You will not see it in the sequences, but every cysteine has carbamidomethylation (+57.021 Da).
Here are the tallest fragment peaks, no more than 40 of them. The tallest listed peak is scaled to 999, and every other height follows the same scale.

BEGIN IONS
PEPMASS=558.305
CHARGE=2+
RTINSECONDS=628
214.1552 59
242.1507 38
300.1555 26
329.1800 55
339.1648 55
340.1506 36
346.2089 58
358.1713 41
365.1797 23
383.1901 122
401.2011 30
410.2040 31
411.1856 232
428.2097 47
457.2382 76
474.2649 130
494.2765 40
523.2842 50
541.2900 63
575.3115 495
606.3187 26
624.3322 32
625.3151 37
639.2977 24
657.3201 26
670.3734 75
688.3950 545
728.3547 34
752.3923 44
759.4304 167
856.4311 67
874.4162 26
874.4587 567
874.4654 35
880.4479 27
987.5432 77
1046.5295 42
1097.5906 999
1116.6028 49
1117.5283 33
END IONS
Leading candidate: QLN(+0.98)ALTQQAK (confidence 99%)
Modifications: deamidation on N3
Elemental formula: C47H82N14O17
Monoisotopic mass: 1114.5982 Da
Share of listed intensity explained: 54%
From protein: Uncharacterized protein (Amuc_1213, B2URF3)
Position in protein: 60-69
Taxon: Akkermansia muciniphila
Observed mass: 1114.595 Da
Order taken from the database: Q8-K10
Fragment matches:
214.16,a2
242.15,b2
300.16,internal LN(+0.98)A
329.18,a3
339.16,b3-H2O
340.15,b3-NH3
346.21,y3
358.17,internal TQQ
401.20,internal N(+0.98)ALT
410.20,b4-H2O
411.19,b4-NH3
428.21,b4
457.24,y4-NH3
474.26,y4
494.28,y9(2+)
523.28,b5-H2O
541.29,b5
575.31,y5
624.33,b6-H2O
625.32,b6-NH3
688.40,y6
752.39,b7-H2O
759.43,y7
874.47,y8
880.45,b8-H2O
987.54,y9

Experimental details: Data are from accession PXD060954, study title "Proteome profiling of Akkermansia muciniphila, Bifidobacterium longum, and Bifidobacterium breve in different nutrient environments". Organism(s): Akkermansia muciniphila ATCC BAA-835. Sample conditions: strain: ATCC BAA-835; treatment: monoculture; medium: BHI base medium; material: cell pellet; time: 24 h. The proteins were cleaved with trypsin. Source instrument: timsTOF Pro.